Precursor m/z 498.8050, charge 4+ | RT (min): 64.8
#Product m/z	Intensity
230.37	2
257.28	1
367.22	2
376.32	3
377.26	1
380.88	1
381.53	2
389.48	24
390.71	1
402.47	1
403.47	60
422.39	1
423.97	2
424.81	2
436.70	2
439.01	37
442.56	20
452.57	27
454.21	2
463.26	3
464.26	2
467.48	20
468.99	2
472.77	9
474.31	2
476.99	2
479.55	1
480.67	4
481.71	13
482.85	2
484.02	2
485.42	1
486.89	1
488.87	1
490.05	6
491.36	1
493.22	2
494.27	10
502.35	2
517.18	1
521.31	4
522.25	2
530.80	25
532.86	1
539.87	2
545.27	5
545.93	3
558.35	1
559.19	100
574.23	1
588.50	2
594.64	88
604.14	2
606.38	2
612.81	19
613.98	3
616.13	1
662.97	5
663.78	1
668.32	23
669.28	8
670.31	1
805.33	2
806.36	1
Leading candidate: (+229.16)-QYFHAGGVGLK(+229.16)K(+229.16)
Chance of being right: 0.99
Elemental formula: C85[13C]12H153N20[15N]3O21; Calculated monoisotopic mass: 1991.1925 Da; Mass error: -0.8 ppm; Intensity explained: 75%; Source protein: Protein unc-13 homolog A (Unc13a, Q4KUS2); Protein's organism: Mus musculus; Precursor neutral mass: 1991.191 Da; Residues whose order the peaks leave open: Q1-Y2, G7-V8, G9-K11
Assignments: 376.32 y1, 403.47 b4++, 439.01 b5++, 442.56 y9+++, 452.57 y4++, 467.48 b6++, 494.27 precursor-H2O++++, 521.31 b2, 530.80 y6++, 545.27 b8++, 559.19 y7++, 594.64 y8++, 662.97 y9++, 668.32 b3, 669.28 b3 isotope, 805.33 b4, 806.36 b4 isotope

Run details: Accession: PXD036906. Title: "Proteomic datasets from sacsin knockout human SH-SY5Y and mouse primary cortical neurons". The sample comes from Mus musculus. The enzyme used for digestion was trypsin. The fragments were produced by CID. Low-resolution MS/MS; allow 0.5 m/z on fragment masses.